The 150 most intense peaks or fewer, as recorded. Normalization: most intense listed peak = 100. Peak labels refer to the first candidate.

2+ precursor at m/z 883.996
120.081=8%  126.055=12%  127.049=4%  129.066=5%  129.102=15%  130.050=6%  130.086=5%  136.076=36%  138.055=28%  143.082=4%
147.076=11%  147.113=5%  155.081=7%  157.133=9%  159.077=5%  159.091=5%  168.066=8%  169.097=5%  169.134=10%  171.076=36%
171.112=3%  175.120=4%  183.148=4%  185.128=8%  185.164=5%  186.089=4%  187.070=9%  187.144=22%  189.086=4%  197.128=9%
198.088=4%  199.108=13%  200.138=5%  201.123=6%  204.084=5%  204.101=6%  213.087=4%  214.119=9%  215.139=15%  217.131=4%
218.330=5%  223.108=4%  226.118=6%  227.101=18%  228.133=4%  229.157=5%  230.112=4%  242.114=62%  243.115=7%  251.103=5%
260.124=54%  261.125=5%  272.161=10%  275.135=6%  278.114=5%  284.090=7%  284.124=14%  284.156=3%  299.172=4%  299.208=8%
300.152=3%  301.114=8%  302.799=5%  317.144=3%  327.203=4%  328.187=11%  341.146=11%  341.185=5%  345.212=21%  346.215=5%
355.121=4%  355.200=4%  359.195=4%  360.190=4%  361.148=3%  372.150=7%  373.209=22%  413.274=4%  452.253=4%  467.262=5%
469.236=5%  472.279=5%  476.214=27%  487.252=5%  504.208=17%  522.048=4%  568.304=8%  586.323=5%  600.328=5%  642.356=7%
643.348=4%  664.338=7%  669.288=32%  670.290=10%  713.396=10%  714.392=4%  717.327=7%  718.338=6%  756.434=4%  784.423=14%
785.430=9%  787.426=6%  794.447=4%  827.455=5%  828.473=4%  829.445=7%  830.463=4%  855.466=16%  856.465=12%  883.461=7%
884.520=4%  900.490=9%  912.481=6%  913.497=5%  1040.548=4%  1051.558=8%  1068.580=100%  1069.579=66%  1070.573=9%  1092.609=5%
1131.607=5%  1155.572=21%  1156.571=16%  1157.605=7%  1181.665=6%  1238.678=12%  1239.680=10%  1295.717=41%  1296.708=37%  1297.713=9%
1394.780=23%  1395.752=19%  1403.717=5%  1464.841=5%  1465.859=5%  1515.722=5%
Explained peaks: 147.076 -> y1, 204.101 -> y2, 275.135 -> y3, 829.445 -> y8, 900.490 -> y9, 1068.580 -> y11, 1181.665 -> y12, 1238.678 -> y13, 1295.717 -> y14, 1394.780 -> y15, 189.086 -> b2, 260.124 -> b3, 373.209 -> b4, 472.279 -> b5, 586.323 -> b7, 129.066 -> y1-H2O, 130.050 -> y1-NH3, 186.089 -> y2-H2O, 187.070 -> y2-NH3, 1051.558 -> y11-NH3, 171.076 -> b2-H2O, 242.114 -> b3-H2O, 355.200 -> b4-H2O, 568.304 -> b7-H2O, 345.212 -> a4, 214.119 -> VGG internal, 228.133 -> GGL internal, 272.161 -> SAI internal, 327.203 -> IVGG internal, 243.115 -> b3-H2O isotope, 261.125 -> b3 isotope, 346.215 -> a4 isotope, 1069.579 -> y11 isotope, 1239.680 -> y13 isotope
Assignment: TSAIVGGLPAAGREVIAGQ
Confidence in the match: 90%
Modified residues: none
Chemical formula: C76H131N23O25
Matched intensity: 41%
Cleavages seen: 12 of 18
Source protein: Fibronectin type III domain protein (NFIA_044900, A1CV94)
Position in protein: 727-745
Order not shown by the fragments: T1-S2, P9-A10, G12-I16

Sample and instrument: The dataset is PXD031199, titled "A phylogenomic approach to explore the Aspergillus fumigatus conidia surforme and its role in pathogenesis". Recorded for this sample: material: conidial surface peptides (trypsin shaving); medium: potato dextrose agar. Enzyme used for proteolysis: trypsin. The instrument was Q Exactive HF.